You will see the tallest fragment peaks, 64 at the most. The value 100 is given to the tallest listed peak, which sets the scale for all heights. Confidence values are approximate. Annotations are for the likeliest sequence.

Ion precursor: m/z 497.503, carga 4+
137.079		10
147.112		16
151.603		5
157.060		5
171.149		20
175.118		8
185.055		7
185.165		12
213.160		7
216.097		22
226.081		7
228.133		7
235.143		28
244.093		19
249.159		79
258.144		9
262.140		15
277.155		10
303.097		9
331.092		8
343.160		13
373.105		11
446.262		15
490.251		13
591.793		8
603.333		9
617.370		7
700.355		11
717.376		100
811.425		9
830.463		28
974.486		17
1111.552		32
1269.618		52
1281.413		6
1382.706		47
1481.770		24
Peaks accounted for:
147.112 → y(1) +K
446.262 → y(4) +GIE
811.425 → y(7) +DHI
974.486 → y(8) +Y
1111.552 → y(9) +H
591.793 → y(10)++ +A
1269.618 → y(11) +S
1382.706 → y(12) +L
1481.770 → y(13) +V
244.093 → b(2) +NE
258.144 → y(2)-H2O
226.081 → b(2)-H2O
700.355 → b(6)-H2O
216.097 → a(2)
185.165 → internal-VL-CO
213.160 → internal-VL
Candidate sequences:
1. NEYVVLSAHYDHIGIEK (0.98)
Chemical formula: C90H135N23O28; Monoisotopic mass: 1985.9847 Da; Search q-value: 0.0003; Observed mass: 1985.983 Da; Order not fixed by the main ion series: N1-E2, Y3-V4, D11-I13, G14-E16

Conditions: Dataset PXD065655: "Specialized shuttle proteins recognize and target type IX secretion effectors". Source species: Flavobacterium johnsoniae. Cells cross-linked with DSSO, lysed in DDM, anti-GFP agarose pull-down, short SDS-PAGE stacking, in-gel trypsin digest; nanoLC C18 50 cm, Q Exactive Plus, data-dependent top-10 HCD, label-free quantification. The digesting enzyme was trypsin. Mass spectrometer: Q Exactive Plus. Fragments with a clear isotope pattern were recalculated as singly charged ions.